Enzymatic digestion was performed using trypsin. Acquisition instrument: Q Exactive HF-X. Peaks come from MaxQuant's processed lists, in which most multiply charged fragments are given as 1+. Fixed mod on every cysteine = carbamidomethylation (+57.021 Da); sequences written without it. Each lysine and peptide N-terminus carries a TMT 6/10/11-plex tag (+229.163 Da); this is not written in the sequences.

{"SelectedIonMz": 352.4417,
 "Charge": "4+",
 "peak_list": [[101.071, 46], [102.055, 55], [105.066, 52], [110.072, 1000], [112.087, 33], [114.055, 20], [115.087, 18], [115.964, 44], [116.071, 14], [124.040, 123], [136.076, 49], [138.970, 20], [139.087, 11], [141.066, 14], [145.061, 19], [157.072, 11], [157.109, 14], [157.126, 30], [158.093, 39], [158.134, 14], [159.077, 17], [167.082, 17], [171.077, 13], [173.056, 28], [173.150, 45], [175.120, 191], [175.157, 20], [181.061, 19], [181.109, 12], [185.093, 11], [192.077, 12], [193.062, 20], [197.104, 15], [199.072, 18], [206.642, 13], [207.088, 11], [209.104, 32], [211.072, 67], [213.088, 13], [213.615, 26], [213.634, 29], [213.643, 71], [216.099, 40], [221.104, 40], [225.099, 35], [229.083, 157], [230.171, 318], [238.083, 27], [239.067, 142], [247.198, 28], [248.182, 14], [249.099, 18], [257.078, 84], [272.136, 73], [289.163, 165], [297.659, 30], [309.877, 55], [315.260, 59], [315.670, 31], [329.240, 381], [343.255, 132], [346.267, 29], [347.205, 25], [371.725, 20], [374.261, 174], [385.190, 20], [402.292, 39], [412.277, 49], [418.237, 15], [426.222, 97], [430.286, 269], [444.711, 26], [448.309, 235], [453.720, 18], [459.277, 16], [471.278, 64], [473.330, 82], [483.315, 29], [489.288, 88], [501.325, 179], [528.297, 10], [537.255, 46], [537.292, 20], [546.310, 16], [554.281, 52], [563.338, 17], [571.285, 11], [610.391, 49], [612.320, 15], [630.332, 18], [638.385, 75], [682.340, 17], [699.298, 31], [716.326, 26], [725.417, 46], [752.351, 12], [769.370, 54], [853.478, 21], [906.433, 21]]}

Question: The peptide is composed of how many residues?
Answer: Number of residues: 10.

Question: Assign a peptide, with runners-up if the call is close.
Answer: ISAHSQQHNR
Posterior probability: 99%

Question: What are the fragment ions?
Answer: immonium Q 101.07, immonium H 110.07, immonium R-17 112.09, internal SA-18 141.07, y1-18 157.11, y1-17 158.09, internal SA 159.08, y1 175.12, internal AH-28 181.11, internal HS-28 197.10, internal HS-18 207.09, internal AH 209.10, y3^2 213.62, internal SQ 216.10, internal HS 225.10, whole tag 230.17, y2-17 272.14, y2 289.16, a1 315.26, b1 343.26, y6^2 385.19, a2 402.29, b2-18 412.28, b6-18^2 418.24, y3 426.22, b2 430.29, y7-18^2 444.71, y7^2 453.72, a3 473.33, b3-18 483.32, b3 501.33, y4-17 537.26, y4 554.28, a4 610.39, b4 638.39, y5 682.34, b5 725.42, y6-17 752.35, y6 769.37, b6 853.48, y7 906.43

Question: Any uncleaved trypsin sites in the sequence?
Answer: There are none.

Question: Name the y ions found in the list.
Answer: y1, y2, y3, y4, y5, y6 and y7.

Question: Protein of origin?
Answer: Small ribosomal subunit protein bS6m (MRPS6, P82932), residues 51 to 60.